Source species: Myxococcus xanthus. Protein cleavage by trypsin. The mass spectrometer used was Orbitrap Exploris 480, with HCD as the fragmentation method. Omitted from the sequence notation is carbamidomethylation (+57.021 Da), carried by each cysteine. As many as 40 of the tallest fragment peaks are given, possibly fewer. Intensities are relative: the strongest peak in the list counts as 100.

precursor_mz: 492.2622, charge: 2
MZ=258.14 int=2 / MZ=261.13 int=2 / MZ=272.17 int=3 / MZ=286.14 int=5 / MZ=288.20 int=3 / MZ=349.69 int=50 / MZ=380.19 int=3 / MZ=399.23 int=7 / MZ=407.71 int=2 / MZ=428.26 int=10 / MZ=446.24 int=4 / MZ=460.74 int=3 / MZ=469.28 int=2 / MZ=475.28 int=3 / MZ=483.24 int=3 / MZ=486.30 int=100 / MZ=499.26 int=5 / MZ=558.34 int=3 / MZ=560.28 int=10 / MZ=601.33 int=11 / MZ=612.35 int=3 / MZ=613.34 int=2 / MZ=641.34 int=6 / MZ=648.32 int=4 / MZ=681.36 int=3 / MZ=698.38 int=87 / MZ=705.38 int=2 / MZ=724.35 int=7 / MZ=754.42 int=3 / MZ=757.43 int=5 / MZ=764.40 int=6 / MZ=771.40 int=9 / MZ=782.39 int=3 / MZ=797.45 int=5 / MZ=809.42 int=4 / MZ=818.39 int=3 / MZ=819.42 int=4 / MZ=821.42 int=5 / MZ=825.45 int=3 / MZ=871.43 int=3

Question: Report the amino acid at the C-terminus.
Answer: Arginine, i.e. R.

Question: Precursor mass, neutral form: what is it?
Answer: In daltons, 982.510, from (m/z − 1.00728) × 2.

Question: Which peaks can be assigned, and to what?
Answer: [(258.14, "a3+"), (286.14, "b3+"), (288.20, "y2+"), (349.69, "y6++"), (399.23, "y7++"), (469.28, "y4-NH3+"), (486.30, "y4+"), (601.33, "y5+"), (681.36, "y6-NH3+"), (698.38, "y6+"), (797.45, "y7+")]

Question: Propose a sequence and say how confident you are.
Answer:
  ADVPDPTLR | 99%

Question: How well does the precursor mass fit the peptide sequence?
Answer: Calculated m/z: 492.2615; error: +1.5 ppm.

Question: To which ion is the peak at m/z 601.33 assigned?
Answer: m/z: 601.33 | Ion: y5+ | Description: the last 5 residues (DPTLR), charge 1+

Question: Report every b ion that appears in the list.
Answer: b3.